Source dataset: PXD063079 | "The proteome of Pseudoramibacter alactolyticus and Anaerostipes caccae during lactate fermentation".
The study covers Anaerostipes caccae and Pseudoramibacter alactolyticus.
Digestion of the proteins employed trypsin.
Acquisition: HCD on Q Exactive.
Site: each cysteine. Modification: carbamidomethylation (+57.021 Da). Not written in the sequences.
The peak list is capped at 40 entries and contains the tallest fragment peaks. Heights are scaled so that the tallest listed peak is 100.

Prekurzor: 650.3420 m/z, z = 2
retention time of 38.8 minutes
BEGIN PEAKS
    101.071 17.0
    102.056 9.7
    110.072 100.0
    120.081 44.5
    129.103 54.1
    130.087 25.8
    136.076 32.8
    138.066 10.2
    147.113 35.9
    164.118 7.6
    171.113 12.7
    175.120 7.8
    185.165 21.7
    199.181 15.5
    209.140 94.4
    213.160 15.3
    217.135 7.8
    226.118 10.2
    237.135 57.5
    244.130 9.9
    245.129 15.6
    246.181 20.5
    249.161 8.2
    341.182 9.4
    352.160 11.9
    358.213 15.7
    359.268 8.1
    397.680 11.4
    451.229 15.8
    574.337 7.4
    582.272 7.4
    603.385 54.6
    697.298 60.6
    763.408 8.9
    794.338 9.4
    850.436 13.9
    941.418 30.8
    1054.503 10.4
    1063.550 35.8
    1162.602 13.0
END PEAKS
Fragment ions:
147.113  y1 +K
246.181  y2 +V
359.268  y3 +I
603.385  y5 +PF
1063.550  y9
237.135  b2 +HV
352.160  b3 +D
451.229  b4 +V
582.272  b5 +M
697.298  b6 +D
397.680  b7^2+ +P
941.418  b8 +F
1054.503  b9 +I
129.103  y1-H2O
130.087  y1-NH3
209.140  a2
185.165  int IV-CO
213.160  int IV
217.135  int PF-CO
245.129  int PF
358.213  int PFI
110.072  H immonium
120.081  F immonium
Possible sequences:
#1 HVDVMDPFIVK (prob. 0.99)
Molecular formula: C60H94N14O16S | Theoretical neutral mass: 1298.6693 Da | Error: +0.1 ppm | Explained intensity: 79% | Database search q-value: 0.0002 | Protein: Sugar-phosphatase (ANACAC_00562, B0MAI7) | Species: Anaerostipes caccae | Residues whose order the peaks leave open: H1-V2